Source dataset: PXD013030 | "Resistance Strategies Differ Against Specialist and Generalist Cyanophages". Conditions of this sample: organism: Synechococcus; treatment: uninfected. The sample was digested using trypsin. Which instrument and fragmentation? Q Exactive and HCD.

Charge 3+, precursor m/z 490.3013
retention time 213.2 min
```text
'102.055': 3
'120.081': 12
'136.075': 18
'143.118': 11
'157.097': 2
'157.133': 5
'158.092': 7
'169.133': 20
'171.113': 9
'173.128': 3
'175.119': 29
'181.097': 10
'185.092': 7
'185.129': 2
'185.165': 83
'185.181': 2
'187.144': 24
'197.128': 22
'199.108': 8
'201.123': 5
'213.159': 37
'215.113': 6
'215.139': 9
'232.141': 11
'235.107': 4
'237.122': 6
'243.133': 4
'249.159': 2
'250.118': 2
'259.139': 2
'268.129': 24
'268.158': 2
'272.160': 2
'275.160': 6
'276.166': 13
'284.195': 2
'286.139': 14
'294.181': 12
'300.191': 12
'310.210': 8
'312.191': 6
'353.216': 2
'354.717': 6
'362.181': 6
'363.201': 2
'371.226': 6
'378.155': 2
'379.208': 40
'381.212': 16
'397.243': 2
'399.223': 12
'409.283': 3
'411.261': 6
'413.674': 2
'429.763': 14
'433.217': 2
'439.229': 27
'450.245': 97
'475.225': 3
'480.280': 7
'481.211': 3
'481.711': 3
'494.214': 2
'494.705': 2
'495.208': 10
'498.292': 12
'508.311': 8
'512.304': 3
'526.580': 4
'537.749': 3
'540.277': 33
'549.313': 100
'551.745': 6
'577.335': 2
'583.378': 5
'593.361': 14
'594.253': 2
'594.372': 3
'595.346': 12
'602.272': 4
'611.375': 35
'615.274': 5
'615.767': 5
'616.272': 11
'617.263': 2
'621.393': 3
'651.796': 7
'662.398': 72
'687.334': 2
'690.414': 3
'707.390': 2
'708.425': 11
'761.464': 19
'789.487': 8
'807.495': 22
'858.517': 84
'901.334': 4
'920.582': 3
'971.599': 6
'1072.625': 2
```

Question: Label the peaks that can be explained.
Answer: 175.119 -> y1 +R, 232.141 -> y2 +G, 379.208 -> y3 +F, 450.245 -> y4 +A, 549.313 -> y5 +V, 275.160 -> y5++, 662.398 -> y6 +I, 761.464 -> y7 +V, 858.517 -> y8 +P, 429.763 -> y8++, 971.599 -> y9 +L, 213.159 -> b2 +VI, 300.191 -> b3 +S, 397.243 -> b4 +P, 498.292 -> b5 +T, 611.375 -> b6 +L, 708.425 -> b7 +P, 807.495 -> b8 +V, 920.582 -> b9 +I, 158.092 -> y1-NH3, 215.113 -> y2-NH3, 362.181 -> y3-NH3, 433.217 -> y4-NH3, 480.280 -> b5-H2O, 593.361 -> b6-H2O, 690.414 -> b7-H2O, 789.487 -> b8-H2O, 185.165 -> a2, 583.378 -> a6, 143.118 -> int VA-CO, 157.097 -> int SP-CO, 169.133 -> int PV-CO, 171.113 -> int VA, 173.128 -> int IS-CO, 181.097 -> int PT-H2O, 185.092 -> int SP, 187.144 -> int TL-CO, 197.128 -> int PV, 199.108 -> int PT, 201.123 -> int IS, 215.139 -> int TL, 268.129 -> int SPT-H2O, 284.195 -> int IVA, 286.139 -> int SPT, 294.181 -> int PTL-H2O, 310.210 -> int LPV, 312.191 -> int PTL, 399.223 -> int ISPT, 409.283 -> int PVIV, 411.261 -> int TLPV, 508.311 -> int PTLPV, 621.393 -> int PTLPVI, 120.081 -> imm(F)

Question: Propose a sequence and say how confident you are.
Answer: VISPTLPVIVAFGR
How sure: firm, 99%

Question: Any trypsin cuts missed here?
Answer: It has none.

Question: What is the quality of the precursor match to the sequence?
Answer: Using the theoretical m/z of 490.3011, one obtains an error of +0.5 ppm.